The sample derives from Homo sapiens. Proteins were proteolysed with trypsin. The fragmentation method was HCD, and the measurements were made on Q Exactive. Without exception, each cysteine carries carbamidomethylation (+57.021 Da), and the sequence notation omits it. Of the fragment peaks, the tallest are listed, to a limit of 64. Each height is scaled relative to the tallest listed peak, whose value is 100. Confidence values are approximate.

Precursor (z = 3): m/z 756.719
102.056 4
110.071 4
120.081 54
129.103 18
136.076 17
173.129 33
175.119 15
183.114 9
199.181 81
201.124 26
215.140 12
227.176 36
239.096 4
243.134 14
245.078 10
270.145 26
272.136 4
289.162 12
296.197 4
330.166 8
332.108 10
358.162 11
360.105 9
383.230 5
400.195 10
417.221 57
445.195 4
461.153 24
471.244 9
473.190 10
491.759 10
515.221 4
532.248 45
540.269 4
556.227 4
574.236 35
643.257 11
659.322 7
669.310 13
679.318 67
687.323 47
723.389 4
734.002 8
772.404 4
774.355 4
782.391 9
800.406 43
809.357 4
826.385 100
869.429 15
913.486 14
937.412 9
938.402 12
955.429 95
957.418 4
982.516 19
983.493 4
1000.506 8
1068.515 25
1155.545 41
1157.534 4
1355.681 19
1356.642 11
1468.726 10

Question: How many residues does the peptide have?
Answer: 19 amino acid residues.

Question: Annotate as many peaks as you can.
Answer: 102.06 (immonium E); 120.08 (immonium F); 173.13 (internal-IS-CO); 175.12 (y1); 183.11 (internal-IS-H2O); 199.18 (a2); 201.12 (internal-IS); 215.14 (internal-IT); 227.18 (b2); 243.13 (internal-EI); 245.08 (internal-DE); 272.14 (y2-NH3); 289.16 (y2); 330.17 (internal-ITD); 332.11 (internal-TDD); 358.16 (internal-DEI); 360.11 (internal-DDE); 400.20 (y3-NH3); 417.22 (y3); 445.20 (internal-ITDD); 461.15 (internal-TDDE); 471.24 (internal-DEII); 473.19 (internal-DDEI); 515.22 (y4-NH3); 532.25 (y4); 540.27 (b5-H2O); 659.32 (a6); 669.31 (b6-H2O); 679.32 (y5); 687.32 (b6); 782.39 (b7-H2O); 800.41 (b7); 809.36 (y6-NH3); 826.39 (y6); 913.49 (b8); 937.41 (y7-H2O); 938.40 (y7-NH3); 955.43 (y7); 982.52 (b9-H2O); 1068.52 (y8); 1155.55 (y9)

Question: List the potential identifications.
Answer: IITDDEIISLSIEFFDQNR
Assignment confidence: high

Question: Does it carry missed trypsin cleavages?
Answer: Count: 0.

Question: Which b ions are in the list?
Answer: b2, b6, b7 and b8.

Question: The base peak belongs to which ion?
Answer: That's y6 at m/z 826.385, in other words the last 6 residues (FFDQNR), charge 1+.